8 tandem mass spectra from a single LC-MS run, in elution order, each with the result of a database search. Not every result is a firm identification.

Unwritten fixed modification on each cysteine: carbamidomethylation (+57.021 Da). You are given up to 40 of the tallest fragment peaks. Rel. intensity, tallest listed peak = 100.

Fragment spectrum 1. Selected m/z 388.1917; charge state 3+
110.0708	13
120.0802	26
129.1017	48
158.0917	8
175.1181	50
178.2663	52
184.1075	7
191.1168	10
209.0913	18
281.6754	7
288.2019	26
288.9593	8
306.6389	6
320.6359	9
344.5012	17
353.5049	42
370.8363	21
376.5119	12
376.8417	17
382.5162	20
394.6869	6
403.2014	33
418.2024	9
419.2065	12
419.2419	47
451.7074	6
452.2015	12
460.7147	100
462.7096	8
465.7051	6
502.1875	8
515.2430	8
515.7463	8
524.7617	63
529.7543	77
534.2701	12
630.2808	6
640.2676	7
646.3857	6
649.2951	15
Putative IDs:
1) NKDRDDMIR, probability 99%
Calculated mass: 1161.5561 Da
Matched intensity: 48%
Backbone bonds with an ion: 8 of 8
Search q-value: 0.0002
Source protein: Calcium-transporting ATPase (ATP2B4, A0A096MW85)
Neutral mass: 1161.553 Da
Order not shown by the fragments: none
Labelled peaks:
460.7147	y7(2+)
524.7617	y8(2+)
175.1181	y1
419.2419	y3
403.2014	y6(2+)
288.2019	y2
382.5162	prec-NH3(3+)
649.2951	y5
452.2015	y7-NH3(2+)
534.2701	y4
502.1875	DRDD internal
158.0917	y1-NH3
394.6869	y6-NH3(2+)
451.7074	y7-H2O(2+)
306.6389	b5-NH3(2+)

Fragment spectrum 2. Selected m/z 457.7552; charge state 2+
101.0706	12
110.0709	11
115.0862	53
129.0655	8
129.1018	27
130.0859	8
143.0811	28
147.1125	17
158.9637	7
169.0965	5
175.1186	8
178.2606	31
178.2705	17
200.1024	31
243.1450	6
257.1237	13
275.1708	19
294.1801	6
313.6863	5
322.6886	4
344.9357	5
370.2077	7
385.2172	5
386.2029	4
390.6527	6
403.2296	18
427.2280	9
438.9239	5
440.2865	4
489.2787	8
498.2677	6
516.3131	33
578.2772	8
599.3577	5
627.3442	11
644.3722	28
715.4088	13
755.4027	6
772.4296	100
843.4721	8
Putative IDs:
1) AAGAQIQGAK, probability 99%
Calculated mass: 913.4981 Da
Matched intensity: 76%
Backbone bonds with an ion: 8 of 9
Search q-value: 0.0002
Source protein: NAD(P) transhydrogenase, mitochondrial (NNT, A0A096MVZ3)
Neutral mass: 913.496 Da
Order not shown by the fragments: G8-A9
Labelled peaks:
772.4296	y8
115.0862	a2
516.3131	y5
200.1024	b3
644.3722	y6
143.0811	b2
129.1018	y1-H2O
275.1708	y3
403.2296	y4
147.1125	y1
715.4088	y7
257.1237	GAQ internal
101.0706	immonium Q
627.3442	y6-NH3
427.2280	QIQG internal
129.0655	AG internal
130.0859	y1-NH3
843.4721	y9
370.2077	QIQ internal
755.4027	y8-NH3
385.2172	y4-H2O
386.2029	y4-NH3
322.6886	y6(2+)

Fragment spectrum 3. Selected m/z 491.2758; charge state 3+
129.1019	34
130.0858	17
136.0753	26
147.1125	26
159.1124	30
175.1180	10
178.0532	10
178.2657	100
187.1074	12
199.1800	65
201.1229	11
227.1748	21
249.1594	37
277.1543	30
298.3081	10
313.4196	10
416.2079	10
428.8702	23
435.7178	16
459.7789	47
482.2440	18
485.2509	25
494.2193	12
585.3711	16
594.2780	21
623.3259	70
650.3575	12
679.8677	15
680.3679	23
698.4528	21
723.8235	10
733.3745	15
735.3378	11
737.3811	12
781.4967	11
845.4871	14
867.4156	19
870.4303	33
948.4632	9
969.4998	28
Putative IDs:
1) IIYIVHDEVKDK, probability 99%
Calculated mass: 1470.8082 Da
Matched intensity: 45%
Backbone bonds with an ion: 6 of 11
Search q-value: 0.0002
Neutral mass: 1470.806 Da
Order not shown by the fragments: Y3-I4, D7-D11
Labelled peaks:
623.3259	y10(2+)
199.1800	a2
129.1019	y1-H2O
870.4303	y7
969.4998	y8
147.1125	y1
136.0753	immonium Y
485.2509	y8(2+)
680.3679	y11(2+) iso1
227.1748	b2
130.0858	y1-NH3
435.7178	y7(2+)
733.3745	y6
679.8677	y11(2+)
187.1074	y3-NH3(2+)

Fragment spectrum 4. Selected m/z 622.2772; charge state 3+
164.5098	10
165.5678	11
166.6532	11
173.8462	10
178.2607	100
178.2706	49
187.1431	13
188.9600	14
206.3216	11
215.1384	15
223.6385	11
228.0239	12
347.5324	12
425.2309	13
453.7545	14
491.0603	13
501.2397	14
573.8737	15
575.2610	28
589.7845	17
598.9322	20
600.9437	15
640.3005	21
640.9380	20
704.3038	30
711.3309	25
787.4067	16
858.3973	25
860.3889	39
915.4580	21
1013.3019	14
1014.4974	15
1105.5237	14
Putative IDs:
1) APQEVDAFM[+15.9949]GVESGHM[+15.9949]K, probability 90%
Calculated mass: 1863.8131 Da
Matched intensity: 27%
Backbone bonds with an ion: 6 of 16
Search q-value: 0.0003
Source protein: Microtubule-associated protein (MAP2, A0A8I5R684)
Neutral mass: 1863.810 Da
Order not shown by the fragments: A1-D6, G10-V11, S13-K17
Labelled peaks:
860.3889	y8
704.3038	y6
575.2610	y5
858.3973	b8
711.3309	b7
640.3005	b6
600.9437	prec-CH4SO(3+)

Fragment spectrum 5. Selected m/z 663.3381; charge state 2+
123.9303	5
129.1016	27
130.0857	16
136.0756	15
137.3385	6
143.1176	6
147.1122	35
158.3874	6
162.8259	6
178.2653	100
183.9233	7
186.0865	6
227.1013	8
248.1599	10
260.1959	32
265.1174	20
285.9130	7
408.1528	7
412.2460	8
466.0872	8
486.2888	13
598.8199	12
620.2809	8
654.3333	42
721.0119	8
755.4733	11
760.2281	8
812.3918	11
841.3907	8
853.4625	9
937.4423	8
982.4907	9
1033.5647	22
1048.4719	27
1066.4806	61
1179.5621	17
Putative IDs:
1) EYYDRLPELK, probability 99%
Calculated mass: 1324.6663 Da
Matched intensity: 60%
Backbone bonds with an ion: 7 of 9
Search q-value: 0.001
Source protein: Alpha-1,4 glucan phosphorylase (PYGB, A0A2I3MW22)
Neutral mass: 1324.662 Da
Order not shown by the fragments: Y3-D4, R5-L6
Labelled peaks:
1066.4806	b8
654.3333	prec-H2O(2+)
147.1122	y1
260.1959	y2
1048.4719	b8-H2O
129.1016	y1-H2O
1033.5647	y8
265.1174	a2
1179.5621	b9
130.0857	y1-NH3
136.0756	immonium Y
486.2888	y4
598.8199	y9(2+)
755.4733	y6
227.1013	PE internal
937.4423	b7

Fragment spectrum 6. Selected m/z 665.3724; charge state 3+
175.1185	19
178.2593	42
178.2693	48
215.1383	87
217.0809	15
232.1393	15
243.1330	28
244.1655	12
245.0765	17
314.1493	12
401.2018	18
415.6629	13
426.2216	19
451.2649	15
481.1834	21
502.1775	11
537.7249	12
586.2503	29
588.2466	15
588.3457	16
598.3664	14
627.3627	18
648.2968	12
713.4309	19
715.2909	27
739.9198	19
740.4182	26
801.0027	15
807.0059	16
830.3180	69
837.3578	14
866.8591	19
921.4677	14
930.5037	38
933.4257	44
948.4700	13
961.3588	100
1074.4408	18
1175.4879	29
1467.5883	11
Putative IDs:
1) IAPSFPQPLDSKPLLSQR, probability 60%
2) another sequence or form, probability 40%
Neutral mass: 1993.095 Da
Labelled peaks:
740.4182	y13(2+) iso1
739.9198	y13(2+)
713.4309	y6
175.1185	y1
627.3627	y11(2+)
598.3664	y5-H2O
Looks chimeric with: LEDEEQLAHQYETIMDECGHGR, 4+, precursor 665.79. Ions: y2 232.1393, b2 243.1330, y4 426.2216, y5 586.2503, y6 715.2909, y7 830.3180, y8 961.3588, y9 1074.4408, y10 1175.4879

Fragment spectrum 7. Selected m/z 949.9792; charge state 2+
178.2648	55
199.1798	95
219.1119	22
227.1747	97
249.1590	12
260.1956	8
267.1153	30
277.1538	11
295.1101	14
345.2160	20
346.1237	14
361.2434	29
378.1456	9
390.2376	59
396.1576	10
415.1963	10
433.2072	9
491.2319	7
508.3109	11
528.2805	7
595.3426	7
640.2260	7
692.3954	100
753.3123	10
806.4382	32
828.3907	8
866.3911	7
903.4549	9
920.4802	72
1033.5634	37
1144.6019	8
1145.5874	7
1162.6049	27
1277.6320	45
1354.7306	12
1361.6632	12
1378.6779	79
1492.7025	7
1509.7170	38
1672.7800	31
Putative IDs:
1) ILYMTDEINNPSFTIK, probability 99%
Calculated mass: 1897.9496 Da
Matched intensity: 85%
Backbone bonds with an ion: 13 of 15
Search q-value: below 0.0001
Neutral mass: 1897.944 Da
Order not shown by the fragments: I15-K16
Labelled peaks:
692.3954	y6
227.1747	b2
199.1798	a2
1378.6779	y12
920.4802	y8
390.2376	b3
1277.6320	y11
1509.7170	y13
1033.5634	y9
806.4382	y7
1672.7800	y14
267.1153	YM-CO internal
361.2434	y3
1162.6049	y10
295.1101	YM internal
346.1237	TDE internal
249.1590	LY-CO internal
1361.6632	y12-NH3
277.1538	LY internal
508.3109	y4
396.1576	YMT internal
378.1456	YMT-H2O internal
903.4549	y8-NH3
433.2072	PSFT internal
260.1956	y2
1144.6019	y10-H2O
595.3426	y5
1145.5874	y10-NH3
866.3911	b7
1492.7025	y13-NH3

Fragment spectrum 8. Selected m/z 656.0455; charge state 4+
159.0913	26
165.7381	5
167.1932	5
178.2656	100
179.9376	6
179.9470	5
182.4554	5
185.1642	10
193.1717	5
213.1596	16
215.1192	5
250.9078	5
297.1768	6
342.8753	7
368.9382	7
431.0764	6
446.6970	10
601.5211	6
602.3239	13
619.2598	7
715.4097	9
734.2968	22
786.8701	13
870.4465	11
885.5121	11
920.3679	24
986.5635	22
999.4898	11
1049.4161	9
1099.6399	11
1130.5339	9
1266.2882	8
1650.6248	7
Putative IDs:
1) KPDYDDWESGLNAMECALHLEK, probability 90%
Calculated mass: 2620.1574 Da
Matched intensity: 29%
Backbone bonds with an ion: 6 of 21
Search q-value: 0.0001
Source protein: Ferritin (FTH1, A0A096MPD7)
Neutral mass: 2620.153 Da
Order not shown by the fragments: K1-D6, S9-A13, C16-K22
Labelled peaks:
159.0913	immonium W
920.3679	b7
734.2968	b6
786.8701	y14(2+)
870.4465	y7
999.4898	y8
1049.4161	b8
1130.5339	y9
Looks chimeric with: VLLTGLLDLQAR, 2+, precursor 656.40. Ions: b2 213.1596, y5 602.3239, y6 715.4097, y8 885.5121, y9 986.5635, y10 1099.6399

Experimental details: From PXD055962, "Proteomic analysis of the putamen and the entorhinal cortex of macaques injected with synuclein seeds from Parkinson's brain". Experimental condition: organism: Papio (baboon). Proteolytic enzyme: trypsin. Fragmentation: HCD; instrument: Orbitrap Fusion Lumos.